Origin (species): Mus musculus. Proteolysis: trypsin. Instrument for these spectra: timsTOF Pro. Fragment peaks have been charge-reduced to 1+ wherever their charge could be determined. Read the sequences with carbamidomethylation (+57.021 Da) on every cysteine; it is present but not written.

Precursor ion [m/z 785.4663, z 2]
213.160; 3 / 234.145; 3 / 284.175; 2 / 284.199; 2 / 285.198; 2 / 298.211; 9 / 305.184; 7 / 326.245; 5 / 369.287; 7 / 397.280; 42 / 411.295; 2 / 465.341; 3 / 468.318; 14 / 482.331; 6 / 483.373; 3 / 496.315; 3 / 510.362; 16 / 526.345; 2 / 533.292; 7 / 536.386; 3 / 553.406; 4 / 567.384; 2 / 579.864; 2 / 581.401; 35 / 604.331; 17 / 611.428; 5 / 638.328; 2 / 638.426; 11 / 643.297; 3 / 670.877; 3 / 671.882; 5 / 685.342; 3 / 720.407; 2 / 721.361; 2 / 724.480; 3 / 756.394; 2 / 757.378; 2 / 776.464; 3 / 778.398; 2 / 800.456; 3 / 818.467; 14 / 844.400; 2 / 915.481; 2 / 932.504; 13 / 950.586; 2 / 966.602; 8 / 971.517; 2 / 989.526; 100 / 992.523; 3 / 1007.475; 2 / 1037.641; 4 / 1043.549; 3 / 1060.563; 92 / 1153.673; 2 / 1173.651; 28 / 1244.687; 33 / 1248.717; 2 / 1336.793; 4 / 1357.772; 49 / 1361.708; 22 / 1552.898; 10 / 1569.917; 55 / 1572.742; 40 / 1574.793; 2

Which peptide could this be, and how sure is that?
IVIALAGNK[hydroxyisobutyryl]ADLASK - good, 90%

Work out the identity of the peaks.
b2	213.160
y2	234.145
VIA internal	284.199
IAL internal	298.211
y3	305.184
b3	326.245
a4	369.287
b4	397.280
b5	510.362
y5	533.292
a6	553.406
b6	581.401
y6	604.331
b7	638.426
y13-17(2+)	670.877
y14-17(2+)	720.407
prec-18(2+)	776.464
y7-18	800.456
y7	818.467
y8-17	915.481
y8	932.504
b9	966.602
y9-18	971.517
y9	989.526
b10	1037.641
y10-17	1043.549
y10	1060.563
y11	1173.651
y12	1244.687
b12-17	1248.717
b13	1336.793
y13	1357.772
prec	1569.917

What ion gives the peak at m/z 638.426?
That peak, m/z 638.426, is b7: the first 7 residues (IVIALAG), charge 1+.

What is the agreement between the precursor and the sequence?
The mass error is +2.7 ppm, as the calculated m/z is 785.4642.